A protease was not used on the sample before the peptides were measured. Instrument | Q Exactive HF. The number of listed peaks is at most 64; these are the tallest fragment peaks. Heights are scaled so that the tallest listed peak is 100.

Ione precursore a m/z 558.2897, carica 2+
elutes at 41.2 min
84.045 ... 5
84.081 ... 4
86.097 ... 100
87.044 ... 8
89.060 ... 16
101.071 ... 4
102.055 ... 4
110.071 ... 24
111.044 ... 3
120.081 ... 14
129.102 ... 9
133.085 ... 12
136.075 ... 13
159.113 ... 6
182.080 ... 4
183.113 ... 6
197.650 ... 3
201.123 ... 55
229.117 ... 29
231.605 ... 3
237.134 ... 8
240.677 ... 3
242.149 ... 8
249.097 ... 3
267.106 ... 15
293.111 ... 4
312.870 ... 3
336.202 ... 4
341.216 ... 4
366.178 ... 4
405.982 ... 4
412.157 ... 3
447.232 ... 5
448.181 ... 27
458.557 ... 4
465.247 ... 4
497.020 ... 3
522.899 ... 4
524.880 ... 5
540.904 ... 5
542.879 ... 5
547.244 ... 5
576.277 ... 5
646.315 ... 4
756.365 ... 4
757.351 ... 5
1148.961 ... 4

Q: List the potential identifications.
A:
* DLIQVVHEY - high, 99%

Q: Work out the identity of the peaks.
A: y1 182.080; y3 448.181; y4 547.244; y5 646.315; b2 229.117; y2-H2O 293.111; y6-H2O 756.365; y6-NH3 757.351; a2 201.123; internal VH 237.134; internal IQ 242.149; internal HE-H2O 249.097; internal HE 267.106; internal VVH 336.202; internal IQV 341.216; E-H2O immonium 84.045; L/I immonium 86.097; Q immonium 101.071; E immonium 102.055; H immonium 110.071; Y immonium 136.075

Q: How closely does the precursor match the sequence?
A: We calculate m/z 558.2902, so the error is -0.9 ppm.